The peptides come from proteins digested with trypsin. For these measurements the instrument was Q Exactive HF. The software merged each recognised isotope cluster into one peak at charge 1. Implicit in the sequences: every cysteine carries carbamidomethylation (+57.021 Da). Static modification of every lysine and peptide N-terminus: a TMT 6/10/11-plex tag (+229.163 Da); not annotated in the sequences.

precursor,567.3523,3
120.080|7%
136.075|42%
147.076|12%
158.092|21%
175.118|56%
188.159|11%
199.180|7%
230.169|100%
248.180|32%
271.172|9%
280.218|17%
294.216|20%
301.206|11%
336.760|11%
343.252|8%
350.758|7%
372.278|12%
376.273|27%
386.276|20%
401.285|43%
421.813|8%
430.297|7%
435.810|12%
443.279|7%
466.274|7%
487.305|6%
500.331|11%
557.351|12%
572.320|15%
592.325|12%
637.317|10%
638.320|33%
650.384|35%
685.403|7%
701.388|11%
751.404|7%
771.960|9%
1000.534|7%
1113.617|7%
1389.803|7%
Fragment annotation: 175.118 (y1 +R) | 401.285 (y3 +LL) | 701.388 (y6 +NAD) | 1000.534 (y9 +AVE) | 1113.617 (y10 +L) | 294.216 (b1++ +K) | 350.758 (b2++ +L) | 386.276 (b3++ +A) | 435.810 (b4++ +V) | 500.331 (b5++ +E) | 557.351 (b6++ +N) | 650.384 (b8++ +AD) | 158.092 (y1-NH3) | 271.172 (y2-NH3) | 230.169 (tag ion)
Proposed peptide: KLAVENADLLR, probability 0.99
Modified residues: only the fixed ones
Molecular formula: C70[13C]8H136N18[15N]2O21
Calculated monoisotopic mass: 1699.0398 Da
Error: -2.8 ppm
Explained intensity: 53%
Precursor neutral mass: 1699.035 Da
Order taken from the database: A7-D8